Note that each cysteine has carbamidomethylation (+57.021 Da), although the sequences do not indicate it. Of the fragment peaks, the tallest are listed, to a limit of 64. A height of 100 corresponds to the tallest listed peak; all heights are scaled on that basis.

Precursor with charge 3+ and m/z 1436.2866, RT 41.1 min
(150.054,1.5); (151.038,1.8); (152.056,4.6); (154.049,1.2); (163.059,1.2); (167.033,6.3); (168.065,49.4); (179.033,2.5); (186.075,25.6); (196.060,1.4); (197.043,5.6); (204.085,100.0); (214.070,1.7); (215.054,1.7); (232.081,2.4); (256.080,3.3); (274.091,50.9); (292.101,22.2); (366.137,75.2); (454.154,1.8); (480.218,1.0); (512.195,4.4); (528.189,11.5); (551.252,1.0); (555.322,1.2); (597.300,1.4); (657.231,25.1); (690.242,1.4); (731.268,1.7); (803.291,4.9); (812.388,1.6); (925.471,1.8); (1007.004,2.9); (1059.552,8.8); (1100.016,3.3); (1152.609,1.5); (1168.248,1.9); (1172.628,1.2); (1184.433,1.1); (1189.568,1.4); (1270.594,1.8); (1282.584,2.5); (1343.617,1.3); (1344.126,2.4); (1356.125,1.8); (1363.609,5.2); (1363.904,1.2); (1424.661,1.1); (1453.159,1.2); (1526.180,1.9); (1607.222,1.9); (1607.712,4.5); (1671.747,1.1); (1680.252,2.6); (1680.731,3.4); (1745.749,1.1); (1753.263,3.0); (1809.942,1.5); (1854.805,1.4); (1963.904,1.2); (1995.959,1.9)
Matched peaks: 597.300 y(4), 812.388 y(6) +NT, 925.471 y(7) +L, 1152.609 y(9) +QV, 168.065 oxonium HexNAc-2H2O, 186.075 oxonium HexNAc-H2O, 204.085 oxonium HexNAc, 274.091 oxonium NeuAc-H2O, 292.101 oxonium NeuAc, 366.137 oxonium HexHexNAc, 512.195 oxonium HexHexNAcFuc, 528.189 oxonium Hex2HexNAc, 657.231 oxonium HexHexNAcNeuAc, 1007.004 Y1^2, 1189.568 Y3^2, 1270.594 Y4^2, 1809.942 Y0
Candidate peptides:
- LNDTTLQVLNTWYTK, glycosylated (about 2497 Da of glycan, composition uncertain)	0.90

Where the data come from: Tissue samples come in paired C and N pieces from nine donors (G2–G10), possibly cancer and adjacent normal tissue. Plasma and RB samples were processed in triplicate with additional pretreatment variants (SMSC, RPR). The proteins had been digested by trypsin. Fragmentation = HCD.